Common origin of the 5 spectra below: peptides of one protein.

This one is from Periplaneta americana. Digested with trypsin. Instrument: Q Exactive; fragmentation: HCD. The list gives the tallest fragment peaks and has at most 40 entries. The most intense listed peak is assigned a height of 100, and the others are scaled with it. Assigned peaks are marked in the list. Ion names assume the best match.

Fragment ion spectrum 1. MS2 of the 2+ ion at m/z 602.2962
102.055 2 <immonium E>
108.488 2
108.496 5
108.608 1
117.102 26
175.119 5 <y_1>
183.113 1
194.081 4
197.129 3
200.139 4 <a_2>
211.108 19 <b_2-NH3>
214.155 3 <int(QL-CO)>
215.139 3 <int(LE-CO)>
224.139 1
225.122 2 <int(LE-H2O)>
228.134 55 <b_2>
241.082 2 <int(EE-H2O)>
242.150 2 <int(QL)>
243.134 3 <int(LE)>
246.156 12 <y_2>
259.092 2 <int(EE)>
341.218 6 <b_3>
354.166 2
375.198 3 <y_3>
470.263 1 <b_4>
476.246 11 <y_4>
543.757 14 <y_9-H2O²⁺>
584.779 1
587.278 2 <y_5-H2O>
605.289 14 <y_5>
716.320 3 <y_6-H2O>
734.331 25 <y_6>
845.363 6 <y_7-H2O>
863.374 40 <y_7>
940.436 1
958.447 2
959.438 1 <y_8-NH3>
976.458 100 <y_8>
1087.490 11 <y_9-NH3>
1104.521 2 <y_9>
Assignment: VQLEEETEAR (99%)

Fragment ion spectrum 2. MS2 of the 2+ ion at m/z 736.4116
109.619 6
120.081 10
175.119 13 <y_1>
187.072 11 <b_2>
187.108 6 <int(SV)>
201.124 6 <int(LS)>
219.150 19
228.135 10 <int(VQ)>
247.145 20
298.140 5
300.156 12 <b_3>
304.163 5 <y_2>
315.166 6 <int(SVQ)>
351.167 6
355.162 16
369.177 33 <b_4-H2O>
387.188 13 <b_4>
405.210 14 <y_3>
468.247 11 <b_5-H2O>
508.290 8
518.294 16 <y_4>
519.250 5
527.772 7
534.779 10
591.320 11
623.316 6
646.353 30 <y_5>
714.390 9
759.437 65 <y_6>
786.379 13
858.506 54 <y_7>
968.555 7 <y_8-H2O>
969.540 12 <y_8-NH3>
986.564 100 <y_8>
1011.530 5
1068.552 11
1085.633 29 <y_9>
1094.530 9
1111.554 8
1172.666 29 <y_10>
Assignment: ADLSVQVIQLTER (99%)

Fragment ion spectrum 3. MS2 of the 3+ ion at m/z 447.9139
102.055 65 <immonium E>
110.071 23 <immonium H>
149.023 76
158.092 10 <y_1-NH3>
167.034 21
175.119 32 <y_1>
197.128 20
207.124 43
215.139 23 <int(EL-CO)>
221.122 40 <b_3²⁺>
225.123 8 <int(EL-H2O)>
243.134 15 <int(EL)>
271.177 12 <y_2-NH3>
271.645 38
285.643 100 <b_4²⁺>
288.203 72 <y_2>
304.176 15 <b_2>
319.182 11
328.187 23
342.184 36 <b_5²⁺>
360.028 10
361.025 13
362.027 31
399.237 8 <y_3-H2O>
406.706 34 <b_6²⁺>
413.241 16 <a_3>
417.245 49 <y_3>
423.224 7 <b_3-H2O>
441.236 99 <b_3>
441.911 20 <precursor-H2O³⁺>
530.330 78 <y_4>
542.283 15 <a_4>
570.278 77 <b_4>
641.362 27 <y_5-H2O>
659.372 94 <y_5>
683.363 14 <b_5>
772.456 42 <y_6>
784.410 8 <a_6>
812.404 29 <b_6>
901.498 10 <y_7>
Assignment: RFHELEIELR (99%)

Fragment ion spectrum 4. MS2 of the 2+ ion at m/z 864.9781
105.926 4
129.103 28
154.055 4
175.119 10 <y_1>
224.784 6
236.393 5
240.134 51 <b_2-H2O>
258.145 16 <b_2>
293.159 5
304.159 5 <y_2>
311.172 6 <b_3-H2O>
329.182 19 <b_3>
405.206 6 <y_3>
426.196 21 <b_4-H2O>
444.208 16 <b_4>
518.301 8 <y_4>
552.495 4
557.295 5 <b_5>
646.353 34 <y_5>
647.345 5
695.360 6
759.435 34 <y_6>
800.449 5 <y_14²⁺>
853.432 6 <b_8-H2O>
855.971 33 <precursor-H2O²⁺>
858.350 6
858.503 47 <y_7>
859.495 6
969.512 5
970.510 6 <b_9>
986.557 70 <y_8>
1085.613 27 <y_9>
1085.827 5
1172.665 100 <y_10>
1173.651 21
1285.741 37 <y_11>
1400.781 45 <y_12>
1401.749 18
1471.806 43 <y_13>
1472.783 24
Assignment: EKADLSVQVIQLTER (99%)

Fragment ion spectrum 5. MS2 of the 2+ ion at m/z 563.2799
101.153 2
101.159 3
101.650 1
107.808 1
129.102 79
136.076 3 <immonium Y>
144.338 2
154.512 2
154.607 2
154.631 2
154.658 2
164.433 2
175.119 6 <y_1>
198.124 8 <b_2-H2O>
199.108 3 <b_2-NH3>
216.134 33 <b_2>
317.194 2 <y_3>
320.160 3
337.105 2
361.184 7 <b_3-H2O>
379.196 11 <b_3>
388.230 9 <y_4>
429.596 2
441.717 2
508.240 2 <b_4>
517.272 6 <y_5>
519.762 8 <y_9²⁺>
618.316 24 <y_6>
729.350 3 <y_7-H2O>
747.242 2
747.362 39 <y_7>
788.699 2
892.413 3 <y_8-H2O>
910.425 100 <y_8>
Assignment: SKYETEAAAR (99%)

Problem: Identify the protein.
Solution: Paramyosin (A0A2P0XJ16).

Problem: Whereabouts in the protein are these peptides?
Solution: EKADLSVQVIQLTER (62-76), ADLSVQVIQLTER (64-76), VQLEEETEAR (272-281), SKYETEAAAR (300-309), RFHELEIELR (449-458).

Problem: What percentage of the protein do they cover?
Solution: Residues covered: 45; residues in the protein: 882; coverage: 5%.